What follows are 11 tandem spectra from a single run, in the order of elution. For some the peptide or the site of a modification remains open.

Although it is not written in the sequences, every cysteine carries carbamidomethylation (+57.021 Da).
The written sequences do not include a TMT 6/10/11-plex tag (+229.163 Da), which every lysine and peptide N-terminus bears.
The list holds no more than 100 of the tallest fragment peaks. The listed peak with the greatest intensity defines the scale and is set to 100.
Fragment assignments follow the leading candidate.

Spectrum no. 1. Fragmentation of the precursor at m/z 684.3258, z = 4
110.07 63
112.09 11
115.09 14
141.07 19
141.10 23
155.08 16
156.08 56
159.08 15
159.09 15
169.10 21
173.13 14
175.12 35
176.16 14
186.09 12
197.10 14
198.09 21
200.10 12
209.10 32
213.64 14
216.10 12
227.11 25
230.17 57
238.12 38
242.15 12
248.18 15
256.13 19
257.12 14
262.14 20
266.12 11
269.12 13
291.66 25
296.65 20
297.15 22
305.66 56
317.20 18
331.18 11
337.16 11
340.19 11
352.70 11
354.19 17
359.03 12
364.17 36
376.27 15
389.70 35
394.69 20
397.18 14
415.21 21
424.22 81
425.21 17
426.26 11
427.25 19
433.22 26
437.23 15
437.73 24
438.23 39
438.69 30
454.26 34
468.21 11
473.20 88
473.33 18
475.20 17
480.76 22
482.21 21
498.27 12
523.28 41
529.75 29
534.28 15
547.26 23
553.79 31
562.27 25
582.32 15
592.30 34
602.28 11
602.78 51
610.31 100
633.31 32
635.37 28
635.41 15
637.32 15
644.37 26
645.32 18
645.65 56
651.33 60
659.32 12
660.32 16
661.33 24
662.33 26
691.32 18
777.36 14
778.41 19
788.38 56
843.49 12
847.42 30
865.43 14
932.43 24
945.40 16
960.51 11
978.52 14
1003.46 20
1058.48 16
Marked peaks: y1 156.08 | y2 227.11 | y3 364.17 | y6 691.32 | y7 788.38 | y7++ 394.69 | y9 932.43 | y10 1003.46 | b1 317.20 | b2 454.26 | b6++ 438.69 | b7++ 482.21 | b9++ 602.78 | b10++ 659.32 | y2-H2O 209.10 | y4-NH3 475.20 | b3-H3PO4 523.28 | b3-H3PO4++ 262.14 | b4-H3PO4 610.31 | b4-H3PO4++ 305.66 | b5-H3PO4++ 354.19 | b6-H3PO4 778.41 | b6-H3PO4++ 389.70 | b7-H3PO4 865.43 | b7-H2O 945.40 | b7-H3PO4++ 433.22 | b7-H2O++ 473.20 | b8-H3PO4 978.52 | b8-H2O 1058.48 | b8-H2O++ 529.75 | b9-H3PO4++ 553.79 | a2 426.26 | AS-H2O internal 141.07 | PA-CO internal 141.10 | AS internal 159.08 | PA internal 169.10 | GAG internal 186.09 | GTG-H2O internal 198.09 | AQ internal 200.10 | GTG internal 216.10 | SPA-H2O internal 238.12 | LQ internal 242.15 | SPA internal 256.13 | QQ internal 257.12 | QH internal 266.12 | PAQ internal 297.15 | QHA internal 337.16 | PAQQ internal 425.21 | PAQQH internal 562.27 | PAQQHA internal 633.31 | immonium H 110.07 | intact tag 230.17
Proposed peptide: SHS[+79.9663]SPASLQLGTGAGAAGSPAQQHAH [75%]; SHSS[+79.9663]PASLQLGTGAGAAGSPAQQHAH [20%]

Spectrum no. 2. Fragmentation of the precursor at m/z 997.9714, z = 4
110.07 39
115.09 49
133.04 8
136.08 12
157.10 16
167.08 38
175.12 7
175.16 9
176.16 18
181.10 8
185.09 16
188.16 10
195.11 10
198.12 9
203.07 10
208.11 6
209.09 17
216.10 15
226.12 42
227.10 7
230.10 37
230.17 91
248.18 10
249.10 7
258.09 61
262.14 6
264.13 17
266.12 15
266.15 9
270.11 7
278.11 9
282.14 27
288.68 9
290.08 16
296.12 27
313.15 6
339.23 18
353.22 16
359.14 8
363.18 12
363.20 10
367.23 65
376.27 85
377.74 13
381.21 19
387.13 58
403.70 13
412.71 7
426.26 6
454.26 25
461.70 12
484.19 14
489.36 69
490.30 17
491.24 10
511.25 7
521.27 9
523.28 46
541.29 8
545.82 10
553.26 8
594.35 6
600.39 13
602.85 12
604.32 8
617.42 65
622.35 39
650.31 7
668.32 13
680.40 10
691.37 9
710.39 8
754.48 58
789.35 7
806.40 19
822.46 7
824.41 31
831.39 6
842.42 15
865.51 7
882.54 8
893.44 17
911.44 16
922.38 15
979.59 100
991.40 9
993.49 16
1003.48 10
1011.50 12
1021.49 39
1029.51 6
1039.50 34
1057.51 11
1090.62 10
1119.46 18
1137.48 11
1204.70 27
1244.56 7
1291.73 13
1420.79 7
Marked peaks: y1 376.27 | y2 489.36 | y3 617.42 | y4 754.48 | y4++ 377.74 | y5 882.54 | y6 979.59 | y6++ 490.30 | y8 1204.70 | y8++ 602.85 | y9 1291.73 | y11++ 710.39 | b1 367.23 | b2 454.26 | b6 922.38 | b6++ 461.70 | b8 1137.48 | y3-NH3 600.39 | y5-NH3 865.51 | y7-NH3 1090.62 | y7-NH3++ 545.82 | b3-H3PO4 523.28 | b3-H3PO4++ 262.14 | b4-H3PO4 622.35 | b5-H2O 789.35 | b6-H3PO4 824.41 | b6-H3PO4++ 412.71 | b7-H3PO4 911.44 | b7-H2O 991.40 | b8-H3PO4 1039.50 | b8-H2O 1119.46 | a1 339.23 | a2 426.26 | VG internal 157.10 | PS-H2O internal 167.08 | PS internal 185.09 | PP internal 195.11 | QP-CO internal 198.12 | SD internal 203.07 | EP-H2O internal 209.09 | SQ internal 216.10 | QP internal 226.12 | EP internal 227.10 | PC-CO internal 230.10 | PC internal 258.09 | PPS-H2O internal 264.13 | QH internal 266.12 | PPS internal 282.14 | CE internal 290.08 | SQP internal 313.15 | PQH internal 363.18 | PPSV internal 381.21 | PCE internal 387.13 | PCEP internal 484.19 | QPQH internal 491.24 | PQHQL internal 604.32 | immonium H 110.07 | immonium C(cam) 133.04 | immonium Y 136.08 | intact tag 230.17
Proposed peptide: HSS[+79.9663]VSDSQPCEPPSVGTEYSQGASPQPQHQLK with an M+1 precursor [65%]; HSSVS[+79.9663]DSQPCEPPSVGTEYSQGASPQPQHQLK with an M+1 precursor [30%]

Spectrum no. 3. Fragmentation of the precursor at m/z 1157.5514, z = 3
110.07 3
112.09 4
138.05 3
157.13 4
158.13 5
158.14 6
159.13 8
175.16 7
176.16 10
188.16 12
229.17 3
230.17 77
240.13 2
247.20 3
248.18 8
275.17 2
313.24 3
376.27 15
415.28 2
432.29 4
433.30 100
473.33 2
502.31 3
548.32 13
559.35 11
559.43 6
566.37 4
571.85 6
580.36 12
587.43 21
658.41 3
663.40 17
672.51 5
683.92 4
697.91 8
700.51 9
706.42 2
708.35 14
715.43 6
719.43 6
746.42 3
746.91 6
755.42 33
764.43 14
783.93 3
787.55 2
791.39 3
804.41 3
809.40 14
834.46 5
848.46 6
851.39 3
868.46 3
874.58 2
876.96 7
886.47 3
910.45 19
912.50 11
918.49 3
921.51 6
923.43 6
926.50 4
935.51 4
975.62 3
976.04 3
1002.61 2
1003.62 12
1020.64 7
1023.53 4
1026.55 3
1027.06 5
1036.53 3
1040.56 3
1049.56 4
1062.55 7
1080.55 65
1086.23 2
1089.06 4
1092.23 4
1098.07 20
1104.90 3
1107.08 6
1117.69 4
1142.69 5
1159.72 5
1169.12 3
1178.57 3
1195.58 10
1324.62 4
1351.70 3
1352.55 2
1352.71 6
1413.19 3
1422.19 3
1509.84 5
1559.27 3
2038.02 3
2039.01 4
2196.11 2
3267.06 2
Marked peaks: y1 376.27 | y2 433.30 | y3 548.32 | y4 708.35 | y5 809.40 | b1 587.43 | b2 700.51 | b3 787.55 | b4 874.58 | b5 1003.62 | b5++ 502.31 | b6 1159.72 | b6++ 580.36 | y2-H2O 415.28 | y5-H2O 791.39 | y8-H3PO4 1062.55 | b6-NH3 1142.69 | b6-NH3++ 571.85 | b8-H3PO4++ 663.40 | b10-H3PO4++ 764.43 | b10-H2O++ 804.41 | b14-H3PO4++ 935.51 | b16-H3PO4++ 1049.56 | a1 559.43 | a2 672.51 | a5 975.62 | immonium R-NH3 112.09 | intact tag 230.17
Proposed peptide: KLSSERPS[+79.9663]SDGEGVVENGIT[+79.9663]TCN[+0.9840]GK with an M+1 precursor [90%]

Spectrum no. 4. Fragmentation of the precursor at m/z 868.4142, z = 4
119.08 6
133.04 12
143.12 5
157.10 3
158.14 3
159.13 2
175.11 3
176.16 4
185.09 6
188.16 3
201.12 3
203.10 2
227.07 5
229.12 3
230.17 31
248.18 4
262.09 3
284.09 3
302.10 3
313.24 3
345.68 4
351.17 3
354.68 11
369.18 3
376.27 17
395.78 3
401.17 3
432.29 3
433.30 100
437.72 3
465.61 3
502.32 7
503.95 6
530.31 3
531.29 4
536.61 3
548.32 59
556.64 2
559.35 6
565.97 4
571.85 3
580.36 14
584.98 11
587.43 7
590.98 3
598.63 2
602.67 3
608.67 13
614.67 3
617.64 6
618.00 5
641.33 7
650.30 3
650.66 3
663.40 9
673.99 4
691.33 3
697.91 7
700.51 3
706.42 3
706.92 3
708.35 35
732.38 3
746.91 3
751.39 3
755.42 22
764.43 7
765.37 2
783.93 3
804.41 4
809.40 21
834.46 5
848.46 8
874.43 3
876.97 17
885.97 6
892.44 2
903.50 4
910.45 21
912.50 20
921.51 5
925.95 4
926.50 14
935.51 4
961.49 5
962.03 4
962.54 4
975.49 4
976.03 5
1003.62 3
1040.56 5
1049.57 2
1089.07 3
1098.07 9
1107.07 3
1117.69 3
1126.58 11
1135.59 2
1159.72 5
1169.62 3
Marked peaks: y1 376.27 | y2 433.30 | b1 587.43 | b2 700.51 | b5 1003.62 | b5++ 502.32 | b6 1159.72 | b6++ 580.36 | y3-NH3 530.31 | y4-NH3++ 345.68 | b6-NH3++ 571.85 | b8-H3PO4++ 663.40 | b9-H3PO4++ 706.92 | b10-H3PO4++ 764.43 | b10-H2O++ 804.41 | b13-H3PO4++ 885.97 | b14-H3PO4++ 935.51 | b14-H2O++ 975.49 | b16-H3PO4++ 1049.57 | DGE-H2O internal 284.09 | DGE internal 302.10 | immonium C(cam) 133.04 | intact tag 230.17
Proposed peptide: KLSSERPS[+79.9663]SDGEGVVENGIT[+79.9663]TCNGK with an M+2 precursor [20%]; KLSSERPSSDGEGVVENGIT[+79.9663]T[+79.9663]CN[+0.9840]GK with an M+1 precursor [20%]; KLSSERPS[+79.9663]SDGEGVVENGITT[+79.9663]CNGK with an M+2 precursor [15%]; other [45%]

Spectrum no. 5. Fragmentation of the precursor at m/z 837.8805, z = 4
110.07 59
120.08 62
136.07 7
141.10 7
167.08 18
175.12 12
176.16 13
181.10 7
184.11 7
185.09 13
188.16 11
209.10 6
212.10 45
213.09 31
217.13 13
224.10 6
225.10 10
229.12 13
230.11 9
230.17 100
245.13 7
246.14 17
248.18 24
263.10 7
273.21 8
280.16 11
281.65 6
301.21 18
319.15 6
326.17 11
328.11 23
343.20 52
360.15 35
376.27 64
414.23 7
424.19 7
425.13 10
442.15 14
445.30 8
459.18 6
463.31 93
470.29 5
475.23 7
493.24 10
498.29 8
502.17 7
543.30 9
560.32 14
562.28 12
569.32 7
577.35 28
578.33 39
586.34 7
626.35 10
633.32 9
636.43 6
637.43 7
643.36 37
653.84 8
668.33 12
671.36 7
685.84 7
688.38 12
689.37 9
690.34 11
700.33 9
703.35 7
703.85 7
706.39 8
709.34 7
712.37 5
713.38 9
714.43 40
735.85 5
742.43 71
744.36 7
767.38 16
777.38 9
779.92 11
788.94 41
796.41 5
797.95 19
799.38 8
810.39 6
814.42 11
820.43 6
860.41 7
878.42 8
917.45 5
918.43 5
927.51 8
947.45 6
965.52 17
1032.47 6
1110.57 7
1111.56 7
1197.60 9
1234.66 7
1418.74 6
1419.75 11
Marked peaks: y1 376.27 | y2 463.31 | y3 577.35 | b3 562.28 | b4 633.32 | b5 690.34 | b6 777.38 | b7 878.42 | y2-H2O 445.30 | y3-NH3 560.32 | y4-NH3 688.38 | y6-NH3 917.45 | y7-NH3 1032.47 | b3-CH4SO 498.29 | b4-CH4SO 569.32 | b5-CH4SO 626.35 | b6-CH4SO 713.38 | b7-CH4SO 814.42 | b7-H2O 860.41 | b8-CH4SO 927.51 | b14-H3PO4++ 799.38 | PDD internal 328.11 | PFD internal 360.15 | SHAQ internal 424.19 | PDDN internal 442.15 | immonium H 110.07 | immonium F 120.08 | intact tag 230.17
Proposed peptide: M[+15.9949]GQAGSTIS[+79.9663]NSHAQPFDFPDDNQNSK with an M+1 precursor [45%]; M[+15.9949]GQAGSTISNS[+79.9663]HAQPFDFPDDNQNSK with an M+1 precursor [30%]; M[+15.9949]GQAGST[+79.9663]ISNSHAQPFDFPDDNQNSK with an M+1 precursor [5%]; other [20%]

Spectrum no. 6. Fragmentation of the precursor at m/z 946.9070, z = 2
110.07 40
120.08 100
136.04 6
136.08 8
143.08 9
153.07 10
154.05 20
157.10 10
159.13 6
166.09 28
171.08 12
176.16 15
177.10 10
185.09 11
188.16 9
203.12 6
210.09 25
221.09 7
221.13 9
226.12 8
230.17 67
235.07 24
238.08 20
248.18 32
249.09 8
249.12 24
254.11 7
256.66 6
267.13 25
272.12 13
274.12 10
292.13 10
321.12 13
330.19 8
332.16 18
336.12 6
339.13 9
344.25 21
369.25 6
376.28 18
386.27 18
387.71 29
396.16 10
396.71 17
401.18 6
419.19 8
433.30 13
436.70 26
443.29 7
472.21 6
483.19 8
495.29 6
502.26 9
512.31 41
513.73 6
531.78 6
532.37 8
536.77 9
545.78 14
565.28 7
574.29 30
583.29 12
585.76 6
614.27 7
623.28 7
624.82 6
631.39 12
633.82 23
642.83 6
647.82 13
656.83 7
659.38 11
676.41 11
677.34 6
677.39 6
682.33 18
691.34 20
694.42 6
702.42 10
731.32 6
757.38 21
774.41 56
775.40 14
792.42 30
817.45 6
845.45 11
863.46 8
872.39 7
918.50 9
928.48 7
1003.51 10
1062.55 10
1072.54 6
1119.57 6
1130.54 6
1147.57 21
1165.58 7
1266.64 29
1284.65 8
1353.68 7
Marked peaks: y1 166.09 | y2 267.13 | b1 386.27 | b2 443.29 | b5 872.39 | b10++ 623.28 | y2-H2O 249.12 | y3-H2O 396.16 | y4-H2O 483.19 | b3-H3PO4 512.31 | b4-H3PO4 659.38 | b5-H3PO4 774.41 | b6-H3PO4 845.45 | b7-H2O++ 513.73 | b8-H3PO4 1003.51 | b8-H3PO4++ 502.26 | b9-H3PO4++ 545.78 | b9-H2O++ 585.76 | b10-H3PO4 1147.57 | b10-H3PO4++ 574.29 | b10-H2O++ 614.27 | b11-H3PO4++ 647.82 | b12-H3PO4++ 691.34 | b12-H2O++ 731.32 | SGF-H2O internal 274.12 | SGF internal 292.13 | SM[+15.9949]T internal 336.12 | immonium F 120.08 | intact tag 230.17
Proposed peptide: RGS[+79.9663]FDATGSGFSM[+15.9949]TF [99%]

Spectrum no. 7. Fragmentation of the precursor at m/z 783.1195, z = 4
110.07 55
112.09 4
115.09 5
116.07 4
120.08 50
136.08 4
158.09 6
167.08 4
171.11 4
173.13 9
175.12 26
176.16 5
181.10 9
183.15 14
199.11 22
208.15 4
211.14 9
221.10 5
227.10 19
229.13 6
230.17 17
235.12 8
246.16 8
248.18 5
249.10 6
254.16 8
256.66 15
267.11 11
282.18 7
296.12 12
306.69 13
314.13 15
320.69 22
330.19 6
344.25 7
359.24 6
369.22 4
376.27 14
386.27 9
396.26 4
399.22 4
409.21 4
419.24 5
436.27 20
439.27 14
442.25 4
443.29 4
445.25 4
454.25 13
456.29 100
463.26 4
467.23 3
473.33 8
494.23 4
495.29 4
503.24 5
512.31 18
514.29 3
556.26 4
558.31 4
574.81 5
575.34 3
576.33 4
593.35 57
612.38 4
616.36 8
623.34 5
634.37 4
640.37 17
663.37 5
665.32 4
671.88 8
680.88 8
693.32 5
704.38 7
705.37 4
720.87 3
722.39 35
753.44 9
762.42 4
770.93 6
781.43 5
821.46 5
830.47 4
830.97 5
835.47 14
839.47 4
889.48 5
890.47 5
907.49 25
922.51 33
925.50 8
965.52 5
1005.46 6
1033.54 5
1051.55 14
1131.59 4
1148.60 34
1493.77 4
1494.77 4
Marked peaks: y1 175.12 | y2 246.16 | y3 359.24 | y4 456.29 | y5 593.35 | y6 722.39 | y7 835.47 | y8 922.51 | y9 1051.55 | y10 1148.60 | y10++ 574.81 | y13 1493.77 | b1 386.27 | b2 443.29 | y1-NH3 158.09 | y2-NH3 229.13 | y4-NH3 439.27 | y5-NH3 576.33 | y6-H2O 704.38 | y6-NH3 705.37 | y9-H2O 1033.54 | b3-H3PO4 512.31 | b3-H3PO4++ 256.66 | b4-H3PO4 640.37 | b4-H3PO4++ 320.69 | b5-H3PO4++ 369.22 | b7-H3PO4 1005.46 | b7-H3PO4++ 503.24 | PT-CO internal 171.11 | PT-H2O internal 181.10 | PL-CO internal 183.15 | PT internal 199.11 | PL internal 211.14 | PE internal 227.10 | HP internal 235.12 | EH-H2O internal 249.10 | PR internal 254.16 | EH internal 267.11 | PLA internal 282.18 | PES-H2O internal 296.12 | PES internal 314.13 | HPLA internal 419.24 | SIEH internal 467.23 | PESIE internal 556.26 | PESIEH internal 693.32 | immonium H 110.07 | immonium R-NH3 112.09 | immonium F 120.08 | intact tag 230.17 | y13 M+1 1494.77
Proposed peptide: RGS[+79.9663]QPST[+79.9663]PRLS[+79.9663]PTFPESIEHPLAR [75%]; RGS[+79.9663]QPS[+79.9663]TPRLS[+79.9663]PTFPESIEHPLAR [15%]

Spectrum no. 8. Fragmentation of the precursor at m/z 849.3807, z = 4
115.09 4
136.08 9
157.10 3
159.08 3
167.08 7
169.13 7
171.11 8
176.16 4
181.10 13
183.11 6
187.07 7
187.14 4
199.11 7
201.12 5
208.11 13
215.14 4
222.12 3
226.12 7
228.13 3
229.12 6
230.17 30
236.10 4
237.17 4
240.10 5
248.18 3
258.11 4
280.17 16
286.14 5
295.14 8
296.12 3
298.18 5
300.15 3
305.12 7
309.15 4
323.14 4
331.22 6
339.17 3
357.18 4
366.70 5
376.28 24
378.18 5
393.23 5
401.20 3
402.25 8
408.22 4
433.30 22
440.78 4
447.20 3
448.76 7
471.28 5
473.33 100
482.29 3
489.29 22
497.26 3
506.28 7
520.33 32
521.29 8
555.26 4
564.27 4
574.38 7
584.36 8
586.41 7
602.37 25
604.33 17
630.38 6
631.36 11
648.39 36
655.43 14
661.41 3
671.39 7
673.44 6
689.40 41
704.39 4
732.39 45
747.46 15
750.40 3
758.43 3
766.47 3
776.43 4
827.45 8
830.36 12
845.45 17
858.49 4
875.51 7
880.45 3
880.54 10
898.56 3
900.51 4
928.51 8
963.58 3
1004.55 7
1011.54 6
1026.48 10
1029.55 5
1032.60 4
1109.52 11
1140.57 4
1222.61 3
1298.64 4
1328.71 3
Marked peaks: y1 376.28 | y2 473.33 | y2++ 237.17 | y3 586.41 | y4 673.44 | y6 898.56 | b1 331.22 | b2 402.25 | b3 489.29 | b4 602.37 | b5 689.40 | b6 776.43 | y4-H2O 655.43 | y6-H2O 880.54 | y6-H2O++ 440.78 | b3-H2O 471.28 | b4-H2O 584.36 | b5-H2O 671.39 | b6-H2O 758.43 | b7-H3PO4 845.45 | a4 574.38 | a5 661.41 | PTV-H2O internal 280.17 | PTV internal 298.18 | immonium Y 136.08 | intact tag 230.17
Proposed peptide: TASISSS[+79.9663]PSEGT[+79.9663]PTVGSYGCT[+79.9663]PQSLPK [25%]; TASISSS[+79.9663]PSEGT[+79.9663]PTVGSYGCTPQS[+79.9663]LPK [20%]; TASISSS[+79.9663]PS[+79.9663]EGT[+79.9663]PTVGSYGCTPQSLPK [10%]; TASISSS[+79.9663]PSEGT[+79.9663]PTVGS[+79.9663]YGCTPQSLPK [5%]; other [40%]

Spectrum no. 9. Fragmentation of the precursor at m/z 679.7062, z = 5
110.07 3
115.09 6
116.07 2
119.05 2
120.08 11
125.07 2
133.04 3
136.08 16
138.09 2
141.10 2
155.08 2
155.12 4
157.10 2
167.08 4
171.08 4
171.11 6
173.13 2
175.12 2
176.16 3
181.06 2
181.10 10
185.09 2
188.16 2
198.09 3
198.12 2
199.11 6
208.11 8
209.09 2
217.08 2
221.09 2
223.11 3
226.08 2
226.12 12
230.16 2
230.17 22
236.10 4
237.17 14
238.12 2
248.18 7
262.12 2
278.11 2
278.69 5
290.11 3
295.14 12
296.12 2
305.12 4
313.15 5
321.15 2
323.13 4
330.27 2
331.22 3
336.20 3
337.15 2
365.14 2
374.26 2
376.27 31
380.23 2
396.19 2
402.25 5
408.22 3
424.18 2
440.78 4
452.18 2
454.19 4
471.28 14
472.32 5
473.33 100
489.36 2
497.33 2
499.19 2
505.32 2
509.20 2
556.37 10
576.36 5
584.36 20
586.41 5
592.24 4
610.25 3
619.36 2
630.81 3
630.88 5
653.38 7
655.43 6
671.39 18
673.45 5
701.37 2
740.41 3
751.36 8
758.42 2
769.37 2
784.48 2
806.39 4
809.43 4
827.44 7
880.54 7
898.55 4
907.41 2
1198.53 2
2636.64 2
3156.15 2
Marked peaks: y1 376.27 | y2 473.33 | y2++ 237.17 | y3 586.41 | y4 673.45 | y6 898.55 | b1 331.22 | b2 402.25 | b5 769.37 | y4-H2O 655.43 | y5-NH3 784.48 | y6-H2O 880.54 | y6-H2O++ 440.78 | b3-H3PO4 471.28 | b4-H3PO4 584.36 | b5-H3PO4 671.39 | b5-H2O 751.36 | a2 374.26 | VG internal 157.10 | PS-H2O internal 167.08 | TP-CO internal 171.11 | TP-H2O internal 181.10 | PS internal 185.09 | PQ-CO internal 198.12 | TP internal 199.11 | SE internal 217.08 | YG internal 221.09 | PQ internal 226.12 | PQS-H2O internal 295.14 | PQS internal 313.15 | GSYG internal 365.14 | immonium C(cam) 133.04 | immonium Y 136.08 | intact tag 230.17
Proposed peptide: TAS[+79.9663]ISS[+79.9663]S[+79.9663]PSEGTPTVGSYGCTPQSLPK [65%]; TASIS[+79.9663]SS[+79.9663]PSEGT[+79.9663]PTVGSYGCTPQSLPK [10%]; TASIS[+79.9663]SS[+79.9663]PSEGTPTVGSYGCT[+79.9663]PQSLPK [5%]; other [20%]

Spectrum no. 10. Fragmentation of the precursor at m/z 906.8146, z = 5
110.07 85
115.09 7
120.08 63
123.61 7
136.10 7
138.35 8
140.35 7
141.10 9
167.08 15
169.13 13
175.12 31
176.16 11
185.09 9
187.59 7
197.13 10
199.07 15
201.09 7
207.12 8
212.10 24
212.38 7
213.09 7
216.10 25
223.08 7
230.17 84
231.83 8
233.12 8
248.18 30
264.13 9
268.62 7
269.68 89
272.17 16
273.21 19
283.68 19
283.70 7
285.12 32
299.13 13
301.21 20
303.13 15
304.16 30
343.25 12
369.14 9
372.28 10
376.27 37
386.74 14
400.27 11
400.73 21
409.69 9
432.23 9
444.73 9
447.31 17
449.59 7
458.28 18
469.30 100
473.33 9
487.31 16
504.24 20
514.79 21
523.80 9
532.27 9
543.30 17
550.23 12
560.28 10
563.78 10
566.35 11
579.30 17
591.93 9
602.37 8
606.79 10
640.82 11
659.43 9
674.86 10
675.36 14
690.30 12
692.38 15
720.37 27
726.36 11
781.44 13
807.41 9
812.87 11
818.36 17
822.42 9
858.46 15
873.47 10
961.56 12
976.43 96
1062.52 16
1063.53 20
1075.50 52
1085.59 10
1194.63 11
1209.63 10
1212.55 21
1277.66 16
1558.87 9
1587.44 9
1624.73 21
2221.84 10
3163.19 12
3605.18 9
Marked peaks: y1 175.12 | y2 304.16 | y4 504.24 | y6 690.30 | y8 818.36 | y10 976.43 | y11 1075.50 | y12 1212.55 | y12++ 606.79 | y16 1624.73 | y16++ 812.87 | b1 301.21 | b2 400.27 | b8++ 563.78 | b10++ 640.82 | b3-H3PO4 469.30 | b4-H3PO4 566.35 | b6-H3PO4++ 400.73 | b8-H3PO4++ 514.79 | b9-H3PO4 1085.59 | b9-H3PO4++ 543.30 | a1 273.21 | a2 372.28 | PV-CO internal 169.13 | PV internal 197.13 | EA internal 201.09 | PN internal 212.10 | ASG internal 216.10 | PNS internal 299.13 | PNSNH internal 550.23 | PPHLD internal 560.28 | immonium H 110.07 | immonium F 120.08 | intact tag 230.17
Proposed peptide: AVS[+79.9663]PPHLDGPPS[+79.9663]PRS[+79.9663]PVIGSEVFLPNSNHVASGAGEAEER [60%]; AVS[+79.9663]PPHLDGPPSPRS[+79.9663]PVIGS[+79.9663]EVFLPNSNHVASGAGEAEER [15%]; AVS[+79.9663]PPHLDGPPS[+79.9663]PRSPVIGS[+79.9663]EVFLPNSNHVASGAGEAEER [15%]

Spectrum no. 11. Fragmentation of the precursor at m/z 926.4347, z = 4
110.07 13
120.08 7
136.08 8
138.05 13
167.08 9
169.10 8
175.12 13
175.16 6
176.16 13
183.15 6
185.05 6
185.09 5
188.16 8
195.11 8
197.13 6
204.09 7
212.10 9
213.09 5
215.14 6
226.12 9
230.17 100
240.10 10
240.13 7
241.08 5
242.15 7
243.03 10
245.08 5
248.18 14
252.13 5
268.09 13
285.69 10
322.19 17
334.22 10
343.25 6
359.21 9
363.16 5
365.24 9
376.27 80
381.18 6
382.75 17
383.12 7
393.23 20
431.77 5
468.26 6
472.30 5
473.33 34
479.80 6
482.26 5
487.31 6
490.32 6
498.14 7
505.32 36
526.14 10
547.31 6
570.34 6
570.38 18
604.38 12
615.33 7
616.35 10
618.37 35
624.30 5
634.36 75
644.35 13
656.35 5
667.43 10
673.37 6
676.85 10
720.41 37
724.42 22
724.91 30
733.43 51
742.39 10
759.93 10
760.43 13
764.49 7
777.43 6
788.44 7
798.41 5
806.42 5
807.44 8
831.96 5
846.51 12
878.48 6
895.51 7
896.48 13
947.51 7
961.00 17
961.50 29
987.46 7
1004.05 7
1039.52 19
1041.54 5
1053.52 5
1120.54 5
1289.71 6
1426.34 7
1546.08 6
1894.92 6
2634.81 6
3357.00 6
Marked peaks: y1 376.27 | y2 505.32 | y3 634.36 | y4 733.43 | y5 846.51 | b1 393.23 | b4 720.41 | b5 777.43 | b6 878.48 | b7++ 618.37 | b9++ 724.42 | b10++ 759.93 | b11++ 788.44 | y2-H2O 487.31 | y3-H2O 616.35 | a1 365.24 | KPN[+0.9840] internal 570.34 | immonium Y 136.08 | intact tag 230.17 | b9++ M+1 724.91 | b10++ M+1 760.43
Proposed peptide: YLVDGTKPN[+0.9840]AGS[+79.9663]EEIS[+79.9663]SEDDELVEEK with an M+1 precursor [90%]

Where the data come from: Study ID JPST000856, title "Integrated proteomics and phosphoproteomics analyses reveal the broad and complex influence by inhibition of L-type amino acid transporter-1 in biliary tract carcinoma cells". Sampled organism(s): Homo sapiens. The sample: strain: KKU-100; material: biliary tract cancer cells; extract: IMAC phosphopeptide enrichment. Cleaved with trypsin. For these measurements the instrument was Q Exactive.